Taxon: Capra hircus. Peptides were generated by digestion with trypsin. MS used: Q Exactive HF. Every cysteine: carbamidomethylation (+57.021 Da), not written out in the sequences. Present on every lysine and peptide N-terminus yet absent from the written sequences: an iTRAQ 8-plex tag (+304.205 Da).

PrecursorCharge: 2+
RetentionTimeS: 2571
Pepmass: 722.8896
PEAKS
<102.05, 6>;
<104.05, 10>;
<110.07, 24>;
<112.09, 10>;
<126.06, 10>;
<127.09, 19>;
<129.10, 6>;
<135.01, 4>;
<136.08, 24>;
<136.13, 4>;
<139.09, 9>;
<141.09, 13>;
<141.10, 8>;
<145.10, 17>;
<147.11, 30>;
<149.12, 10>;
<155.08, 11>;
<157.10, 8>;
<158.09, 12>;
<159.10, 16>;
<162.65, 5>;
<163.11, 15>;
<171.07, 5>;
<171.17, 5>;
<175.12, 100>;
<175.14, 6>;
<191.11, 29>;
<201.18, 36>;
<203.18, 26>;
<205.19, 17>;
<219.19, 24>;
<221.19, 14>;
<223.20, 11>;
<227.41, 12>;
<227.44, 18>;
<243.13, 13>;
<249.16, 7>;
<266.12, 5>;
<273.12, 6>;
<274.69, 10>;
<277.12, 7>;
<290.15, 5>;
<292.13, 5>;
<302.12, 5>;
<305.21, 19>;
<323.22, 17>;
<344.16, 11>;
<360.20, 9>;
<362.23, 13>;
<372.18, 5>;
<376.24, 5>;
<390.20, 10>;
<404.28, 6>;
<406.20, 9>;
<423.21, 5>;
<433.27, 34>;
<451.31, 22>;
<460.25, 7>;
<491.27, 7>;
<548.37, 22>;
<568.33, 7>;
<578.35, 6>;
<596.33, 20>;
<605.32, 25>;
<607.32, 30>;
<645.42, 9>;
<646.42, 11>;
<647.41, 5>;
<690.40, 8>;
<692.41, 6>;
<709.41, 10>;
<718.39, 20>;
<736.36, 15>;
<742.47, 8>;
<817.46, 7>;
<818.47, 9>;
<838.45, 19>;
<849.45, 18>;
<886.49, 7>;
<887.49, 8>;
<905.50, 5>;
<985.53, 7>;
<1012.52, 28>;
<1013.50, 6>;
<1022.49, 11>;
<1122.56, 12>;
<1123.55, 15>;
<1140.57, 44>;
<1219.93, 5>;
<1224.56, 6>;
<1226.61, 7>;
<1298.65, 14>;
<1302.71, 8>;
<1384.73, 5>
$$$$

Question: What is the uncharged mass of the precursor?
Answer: 1443.765 Da [(m/z − 1.00728) × 2].

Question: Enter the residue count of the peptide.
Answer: A total of 9 residues.

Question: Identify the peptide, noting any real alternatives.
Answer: QYIEFVADR
Posterior probability: 99%
Other contenders: none

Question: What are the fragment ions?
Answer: 175.12 y1+ | 290.15 y2+ | 460.25 y4+ | 607.32 y5+ | 736.36 y6+ | 849.45 y7+ | 1012.52 y8+ | 433.27 b1+ | 596.33 b2+ | 709.41 b3+ | 838.45 b4+ | 985.53 b5+ | 158.09 y1-NH3+ | 273.12 y2-NH3+ | 344.16 y3-NH3+ | 692.41 b3-NH3+ | 568.33 a2+ | 390.20 int(IEF) | 406.20 int(YIE) | 102.05 imm. E | 112.09 imm. R-NH3 | 136.08 imm. Y | 305.21 tag ion

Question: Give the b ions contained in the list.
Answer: b1, b2, b3, b4 and b5.